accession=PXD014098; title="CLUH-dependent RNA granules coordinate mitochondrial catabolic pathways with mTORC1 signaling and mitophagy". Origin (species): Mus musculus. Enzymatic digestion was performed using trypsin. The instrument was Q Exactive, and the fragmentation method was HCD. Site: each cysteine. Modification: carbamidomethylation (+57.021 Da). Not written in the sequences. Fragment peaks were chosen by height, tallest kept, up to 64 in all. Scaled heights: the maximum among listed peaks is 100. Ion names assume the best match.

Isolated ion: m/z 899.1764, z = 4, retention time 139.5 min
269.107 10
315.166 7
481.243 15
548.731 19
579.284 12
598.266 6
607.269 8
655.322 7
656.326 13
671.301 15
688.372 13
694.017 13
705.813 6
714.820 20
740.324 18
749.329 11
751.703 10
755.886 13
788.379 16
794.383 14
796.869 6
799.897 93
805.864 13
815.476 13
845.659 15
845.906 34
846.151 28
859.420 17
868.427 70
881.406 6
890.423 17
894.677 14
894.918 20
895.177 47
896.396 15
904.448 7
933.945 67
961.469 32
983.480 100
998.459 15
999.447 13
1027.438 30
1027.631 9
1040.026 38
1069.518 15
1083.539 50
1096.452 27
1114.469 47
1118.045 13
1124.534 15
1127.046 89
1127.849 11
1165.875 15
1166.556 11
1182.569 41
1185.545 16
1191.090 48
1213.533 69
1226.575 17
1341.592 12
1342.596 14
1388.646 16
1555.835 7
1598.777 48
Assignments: 688.372 = y5; 904.448 = y7 +SE; 961.469 = y8 +G; 481.243 = y8++; 1124.534 = y9 +Y; 1388.646 = y11 +YT; 1598.777 = y13 +PI; 799.897 = y13++; 868.427 = y14++ +H; 579.284 = y14+++; 933.945 = y15++ +M; 983.480 = y16++ +V; 1040.026 = y17++ +L; 1083.539 = y18++ +S; 1127.046 = y19++ +S; 751.703 = y19+++; 1191.090 = y20++ +Q; 794.383 = y20+++; 896.396 = b8; 1027.438 = b9 +M; 1114.469 = b10 +S; 1213.533 = b11 +V; 607.269 = b11++; 1341.592 = b12 +Q; 671.301 = b12++; 714.820 = b13++ +S; 998.459 = b18++; 859.420 = y14-H2O++; 1118.045 = y19-H2O++; 1182.569 = y20-NH3++; 1096.452 = b10-H2O; 548.731 = b10-H2O++; 598.266 = b11-H2O++; 705.813 = b13-H2O++; 749.329 = b14-H2O++; 805.864 = b15-H2O++; 1226.575 = b22-H2O++; 999.447 = a9; 1185.545 = a11; 894.677 = p-H2O++++; 894.918 = p-NH3++++; 269.107 = internal MH; 315.166 = internal SVQ; 895.177 = p-NH3++++ iso1; 1342.596 = b12 iso1
Suggested sequence: VDSGYRSMMSVQSSLVMHPIYTYGSEEQRQK - very strong
Monoisotopic mass: 3592.6749 Da
Precursor error: +0.5 ppm
Explained intensity: 83%
Backbone bonds with an ion: 16 of 30
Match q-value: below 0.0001
Species: Mus musculus
Measured neutral mass: 3592.676 Da